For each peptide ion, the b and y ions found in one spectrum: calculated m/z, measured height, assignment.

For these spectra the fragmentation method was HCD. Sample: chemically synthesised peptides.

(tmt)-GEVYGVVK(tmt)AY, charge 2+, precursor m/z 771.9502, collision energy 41
287.192: 15 "b1"
416.234: 91 "b2"
515.303: 52 "b3"
610.376: 34 "y3"
645.895: 25 "b8++"
678.366: 40 "b4"
681.413: 6 "b9++"
709.445: 28 "y4"
735.387: 100 "b5"
808.513: 8 "y5"
834.456: 77 "b6"
865.534: 24 "y6"
933.524: 38 "b7"
1028.598: 17 "y7"
1127.666: 6 "y8"

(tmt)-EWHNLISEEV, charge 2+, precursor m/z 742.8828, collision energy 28
118.086: 2 "y1"
247.129: 6 "y2"
359.213: 3 "b1"
376.171: 2 "y3"
455.243: 100 "b5++"
463.203: 7 "y4"
511.785: 47 "b6++"
545.292: 3 "b2"
555.301: 16 "b7++"
576.288: 3 "y5"
619.822: 28 "b8++"
682.351: 10 "b3"
684.343: 64 "b9++"
689.372: 1 "y6"
796.394: 8 "b4"
909.478: 13 "b5"
1022.562: 17 "b6"
1109.594: 3 "b7"
1238.637: 2 "b8"

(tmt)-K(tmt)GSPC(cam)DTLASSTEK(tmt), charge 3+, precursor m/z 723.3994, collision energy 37
294.218: 2 "b1++"
322.728: 2 "b2++"
366.244: 11 "b3++"
376.276: 18 "y1"
494.786: 7 "b5++"
505.318: 11 "y2"
552.300: 100 "b6++"
587.428: 3 "b1"
602.823: 60 "b7++"
606.366: 14 "y3"
644.450: 3 "b2"
659.365: 35 "b8++"
693.398: 20 "y4"
694.884: 24 "b9++"
731.482: 7 "b3"
738.400: 6 "b10++"
780.430: 39 "y5"
781.916: 1 "b11++"
851.467: 33 "y6"
896.961: 1 "b13++"
964.551: 8 "y7"
1065.599: 10 "y8"
1103.592: 8 "b6"
1180.626: 3 "y9"
1204.640: 3 "b7"
1317.724: 3 "b8"
1437.709: 2 "y11"
1581.763: 1 "y13"

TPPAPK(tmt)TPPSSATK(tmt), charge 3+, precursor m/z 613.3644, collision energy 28
199.108: 19 "b2"
296.160: 4 "b3"
367.198: 15 "b4"
376.276: 4 "y1"
410.242: 2 "y6++"
411.258: 5 "b6++"
458.769: 45 "y7++"
461.782: 14 "b7++"
477.323: 3 "y2"
509.293: 2 "y8++"
510.308: 4 "b8++"
548.361: 3 "y3"
635.393: 4 "y4"
681.385: 2 "b12++"
722.425: 4 "y5"
736.448: 55 "y10++"
771.966: 9 "y11++"
819.477: 9 "y6"
820.493: 100 "y12++"
821.508: 30 "b6"
916.530: 18 "y7"
922.556: 8 "b7"
1017.578: 2 "y8"

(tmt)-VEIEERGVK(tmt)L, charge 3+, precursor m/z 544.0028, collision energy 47
132.102: 6 "y1"
329.239: 49 "b1"
401.279: 11 "y5++"
458.281: 100 "b2"
465.800: 13 "y6++"
489.360: 36 "y2"
493.279: 4 "b6++"
571.365: 29 "b3"
586.864: 3 "y8++"
588.428: 6 "y3"
645.450: 23 "y4"
651.385: 3 "y9++"
700.408: 25 "b4"
829.450: 9 "b5"

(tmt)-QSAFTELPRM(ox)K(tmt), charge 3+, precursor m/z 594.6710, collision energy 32
358.229: 27 "b1"
376.276: 14 "y1"
388.736: 9 "y4++"
445.278: 68 "y5++"
516.298: 18 "b3"
523.311: 5 "y2"
630.351: 14 "b9++"
663.366: 23 "b4"
712.892: 32 "y10++"
764.414: 14 "b5"
893.457: 100 "b6"
1006.541: 27 "b7"

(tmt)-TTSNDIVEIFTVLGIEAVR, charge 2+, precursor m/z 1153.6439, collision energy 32
175.119: 35 "y1"
331.218: 23 "b1"
345.224: 22 "y3"
432.266: 10 "b2"
474.267: 9 "y4"
519.298: 10 "b3"
633.341: 11 "b4"
644.373: 16 "y6"
748.367: 100 "b5"
757.457: 13 "y7"
861.452: 36 "b6"
957.573: 17 "y9"
960.520: 34 "b7"
1089.562: 53 "b8"
1104.641: 32 "y10"
1202.647: 30 "b9"
1217.725: 22 "y11"
1346.768: 34 "y12"
1349.715: 12 "b10"
1445.836: 34 "y13"
1450.763: 10 "b11"
1558.920: 36 "y14"
1673.947: 11 "y15"
1787.990: 10 "y16"

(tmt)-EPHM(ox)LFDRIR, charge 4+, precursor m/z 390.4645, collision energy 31
175.119: 17 "y1"
222.656: 32 "y3++"
280.169: 3 "y4++"
288.203: 7 "y2"
297.166: 30 "b3++"
353.703: 14 "y5++"
359.213: 100 "b1"
368.531: 6 "y8+++"
370.684: 8 "b4++"
400.882: 8 "y9+++"
410.245: 34 "y6++"
444.304: 4 "y3"
456.266: 42 "b2"
483.763: 14 "y7++"
552.293: 8 "y8++"
593.324: 8 "b3"
706.399: 1 "y5"
819.484: 1 "y6"

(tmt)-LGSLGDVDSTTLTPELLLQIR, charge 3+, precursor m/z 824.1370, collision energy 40
175.119: 20 "y1"
288.203: 6 "y2"
343.254: 17 "b1"
400.276: 8 "b2"
416.262: 7 "y3"
487.308: 24 "b3"
491.308: 3 "y8++"
529.346: 16 "y4"
600.392: 23 "b4"
642.430: 12 "y5"
657.413: 15 "b5"
755.514: 22 "y6"
772.440: 100 "b6"
871.509: 24 "b7"
884.556: 14 "y7"
981.609: 90 "y8"
986.536: 44 "b8"
1073.568: 14 "b9"
1082.657: 34 "y9"
1174.615: 6 "b10"
1195.741: 14 "y10"
1275.663: 4 "b11"
1296.789: 5 "y11"

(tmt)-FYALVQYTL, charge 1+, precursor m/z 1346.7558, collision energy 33
377.239: 27 "b1"
540.302: 35 "b2"
611.339: 84 "b3"
724.423: 100 "b4"
823.492: 58 "b5"
951.550: 38 "b6"
1114.613: 9 "b7"
1215.661: 4 "b8"

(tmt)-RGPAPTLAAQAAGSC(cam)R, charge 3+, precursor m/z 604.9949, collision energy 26
175.119: 17 "y1"
193.639: 3 "b1++"
222.150: 4 "b2++"
306.195: 13 "b4++"
335.150: 5 "y2"
354.721: 5 "b5++"
375.172: 6 "y7++"
405.245: 26 "b6++"
410.690: 4 "y8++"
422.182: 9 "y3"
461.787: 52 "b7++"
479.203: 58 "y4"
497.306: 77 "b8++"
532.824: 70 "b9++"
550.240: 81 "y5"
596.854: 88 "b10++"
611.383: 11 "b4"
621.277: 100 "y6"
632.372: 55 "b11++"
667.891: 23 "b12++"
696.401: 7 "b13++"
739.917: 5 "b14++"
749.336: 58 "y7"
809.483: 7 "b6"
819.933: 3 "b15++"
820.373: 53 "y8"
891.410: 27 "y9"
922.567: 8 "b7"
993.604: 13 "b8"
1004.494: 3 "y10"
1064.641: 9 "b9"